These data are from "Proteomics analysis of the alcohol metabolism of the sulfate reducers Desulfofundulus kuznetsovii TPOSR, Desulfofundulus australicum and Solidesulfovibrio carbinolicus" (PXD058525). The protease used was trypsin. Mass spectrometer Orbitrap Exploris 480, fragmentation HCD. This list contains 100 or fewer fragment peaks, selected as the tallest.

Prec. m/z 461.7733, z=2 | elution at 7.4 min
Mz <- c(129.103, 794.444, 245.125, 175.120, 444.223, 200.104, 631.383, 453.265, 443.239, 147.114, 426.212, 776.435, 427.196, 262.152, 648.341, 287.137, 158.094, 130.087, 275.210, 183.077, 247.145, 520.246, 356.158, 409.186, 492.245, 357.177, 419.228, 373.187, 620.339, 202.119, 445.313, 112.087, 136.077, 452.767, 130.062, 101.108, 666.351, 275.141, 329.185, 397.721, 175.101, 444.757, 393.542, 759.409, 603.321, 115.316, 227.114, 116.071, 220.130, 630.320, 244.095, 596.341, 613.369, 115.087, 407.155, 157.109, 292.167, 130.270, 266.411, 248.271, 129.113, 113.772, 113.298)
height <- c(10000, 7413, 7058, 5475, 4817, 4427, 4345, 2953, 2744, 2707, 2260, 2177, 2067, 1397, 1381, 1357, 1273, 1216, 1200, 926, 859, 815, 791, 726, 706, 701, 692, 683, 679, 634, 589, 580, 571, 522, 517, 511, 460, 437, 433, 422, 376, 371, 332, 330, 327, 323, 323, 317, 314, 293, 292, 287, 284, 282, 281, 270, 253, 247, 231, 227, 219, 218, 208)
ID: KYGEGLKK
Posterior probability: 0.98
Alternatives: none
Elemental formula: C42H71N11O12
Calculated monoisotopic mass: 921.5284 Da
Cleavages seen: 5 of 7
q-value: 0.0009
Protein match: Uncharacterized protein (C3Y92_08905, A0A4P6HJQ1)
Residues: 152-159
What each peak is: {"101.108": "a1", "129.103": "y1-H2O", "130.087": "y1-NH3", "136.077": "immonium Y", "147.114": "y1", "244.095": "internal GEG", "275.141": "b2-NH3", "275.210": "y2", "292.167": "b2", "357.177": "internal GEGL", "397.721": "y7++", "445.313": "y4", "452.767": "precursor-H2O++", "453.265": "precursor-NH3++", "613.369": "y6-H2O", "630.320": "b6-H2O", "631.383": "y6", "648.341": "b6", "759.409": "b7-NH3", "776.435": "b7", "794.444": "y7"}